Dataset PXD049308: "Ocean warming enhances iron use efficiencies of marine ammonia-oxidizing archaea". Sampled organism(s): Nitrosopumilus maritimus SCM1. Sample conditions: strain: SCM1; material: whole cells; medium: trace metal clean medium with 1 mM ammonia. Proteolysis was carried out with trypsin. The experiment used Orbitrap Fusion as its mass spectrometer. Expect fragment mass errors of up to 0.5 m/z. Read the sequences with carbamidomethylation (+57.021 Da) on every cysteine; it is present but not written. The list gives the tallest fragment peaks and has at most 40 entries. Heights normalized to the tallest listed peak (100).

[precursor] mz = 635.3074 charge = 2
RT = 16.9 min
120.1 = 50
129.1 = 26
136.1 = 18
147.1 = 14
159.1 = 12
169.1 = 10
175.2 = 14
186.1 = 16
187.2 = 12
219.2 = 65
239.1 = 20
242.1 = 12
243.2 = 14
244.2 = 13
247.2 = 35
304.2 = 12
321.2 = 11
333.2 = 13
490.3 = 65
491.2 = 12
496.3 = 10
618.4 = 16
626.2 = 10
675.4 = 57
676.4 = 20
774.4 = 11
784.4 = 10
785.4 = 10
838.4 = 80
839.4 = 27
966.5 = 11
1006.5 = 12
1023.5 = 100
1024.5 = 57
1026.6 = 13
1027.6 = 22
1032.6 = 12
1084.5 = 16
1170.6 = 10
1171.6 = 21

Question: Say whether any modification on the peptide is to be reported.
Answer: Negative.

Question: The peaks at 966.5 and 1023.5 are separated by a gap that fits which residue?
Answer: A residue mass of 57.0, that of glycine (G), matches the observed gap of 57.0.

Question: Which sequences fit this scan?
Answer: VFGQYGQPSMR
Probability: 0.99

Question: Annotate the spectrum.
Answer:
m/z 175.2: y1
m/z 490.3: y4
m/z 618.4: y5
m/z 675.4: y6
m/z 838.4: y7
m/z 966.5: y8
m/z 1023.5: y9
m/z 1170.6: y10
m/z 247.2: b2
m/z 304.2: b3
m/z 1006.5: y9-NH3
m/z 219.2: a2
m/z 626.2: parent-H2O++
m/z 120.1: Imm-F
m/z 136.1: Imm-Y
m/z 491.2: y4 13C
m/z 676.4: y6 13C
m/z 839.4: y7 13C
m/z 1024.5: y9 13C